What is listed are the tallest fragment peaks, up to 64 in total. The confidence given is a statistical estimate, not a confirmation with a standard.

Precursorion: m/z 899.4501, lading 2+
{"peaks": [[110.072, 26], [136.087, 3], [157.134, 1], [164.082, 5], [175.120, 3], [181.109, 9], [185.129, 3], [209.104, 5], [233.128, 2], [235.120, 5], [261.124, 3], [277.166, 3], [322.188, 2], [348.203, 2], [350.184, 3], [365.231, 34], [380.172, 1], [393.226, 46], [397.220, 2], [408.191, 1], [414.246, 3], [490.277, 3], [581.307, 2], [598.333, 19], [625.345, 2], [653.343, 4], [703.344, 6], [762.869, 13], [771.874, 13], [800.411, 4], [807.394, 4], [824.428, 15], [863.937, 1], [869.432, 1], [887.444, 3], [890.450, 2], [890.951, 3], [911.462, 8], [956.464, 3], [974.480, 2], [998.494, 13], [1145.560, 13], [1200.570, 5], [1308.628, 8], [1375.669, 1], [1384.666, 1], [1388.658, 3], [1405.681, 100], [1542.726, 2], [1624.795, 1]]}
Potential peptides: {"ALAHPYFSSPEPSPAAR": "99%"}
PTMs: none; Precursor error: +0.6 ppm; Bonds covered: 12 of 16; Species: Homo sapiens; Observed mass: 1796.886 Da; Order not shown by the fragments: P10-E11, P12-S13, P14-A16
Peaks accounted for:
110.072  immonium H
157.134  a(2)
175.120  y(1)
181.109  int(AH-CO)
185.129  b(2)
209.104  int(AH)
233.128  int(PY-CO)
235.120  int(HP)
261.124  int(PY)
322.188  int(LAH)
365.231  a(4)
393.226  b(4)
397.220  y(4)-NH3
408.191  int(PYF)
414.246  y(4)
490.277  b(5)
581.307  y(6)-NH3
598.333  y(6)
625.345  a(6)
653.343  b(6)
703.344  y(13)^2+
762.869  y(14)-H2O^2+
771.874  y(14)^2+
800.411  b(7)
807.394  y(15)^2+
824.428  y(8)
863.937  y(16)^2+
869.432  b(8)-H2O
887.444  b(8)
890.450  precursor-H2O^2+
890.951  precursor-H2O^2+ 13C
911.462  y(9)
956.464  b(9)-H2O
974.480  b(9)
998.494  y(10)
1145.560  y(11)
1200.570  b(11)
1308.628  y(12)
1384.666  b(13)
1388.658  y(13)-NH3
1405.681  y(13)
1542.726  y(14)

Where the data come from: The sample was obtained from Homo sapiens. Precursor fragmentation: HCD.